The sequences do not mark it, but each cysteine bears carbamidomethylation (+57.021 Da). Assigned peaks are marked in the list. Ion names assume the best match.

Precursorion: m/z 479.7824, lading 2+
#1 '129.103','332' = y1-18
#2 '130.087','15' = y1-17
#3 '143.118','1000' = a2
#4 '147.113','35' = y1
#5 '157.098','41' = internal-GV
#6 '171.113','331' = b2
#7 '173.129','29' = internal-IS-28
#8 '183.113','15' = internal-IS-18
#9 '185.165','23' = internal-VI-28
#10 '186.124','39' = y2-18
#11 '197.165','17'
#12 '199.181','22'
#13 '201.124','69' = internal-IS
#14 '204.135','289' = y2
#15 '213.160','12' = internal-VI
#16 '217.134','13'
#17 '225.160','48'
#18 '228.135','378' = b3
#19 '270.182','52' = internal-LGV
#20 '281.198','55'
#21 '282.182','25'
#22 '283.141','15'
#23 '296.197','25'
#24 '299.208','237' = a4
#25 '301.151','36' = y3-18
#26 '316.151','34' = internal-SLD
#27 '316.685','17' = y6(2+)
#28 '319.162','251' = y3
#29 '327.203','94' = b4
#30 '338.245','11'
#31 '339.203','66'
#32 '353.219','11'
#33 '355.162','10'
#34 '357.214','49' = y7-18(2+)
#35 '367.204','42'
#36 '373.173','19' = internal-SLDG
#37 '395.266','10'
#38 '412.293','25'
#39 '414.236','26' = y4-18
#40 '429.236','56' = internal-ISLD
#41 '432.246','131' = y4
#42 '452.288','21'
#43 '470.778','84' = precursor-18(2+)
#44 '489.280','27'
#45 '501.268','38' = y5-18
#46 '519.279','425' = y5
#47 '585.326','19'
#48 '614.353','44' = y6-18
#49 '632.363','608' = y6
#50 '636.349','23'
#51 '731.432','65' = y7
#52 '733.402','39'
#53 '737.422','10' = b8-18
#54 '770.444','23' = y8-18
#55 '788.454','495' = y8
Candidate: GLGVISLDGK (high)
PTMs: none
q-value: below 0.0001
Species: Sulfurospirillum multivorans
Precursor neutral mass: 957.550 Da

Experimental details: Species listed for the study: Sulfurospirillum multivorans and Sulfurospirillum cavolei NBRC 109482. Experimental condition: material: cells; extract: crude extract, short SDS gel cleanup. The protease used was trypsin. Fragmentation: HCD; instrument: Orbitrap Fusion.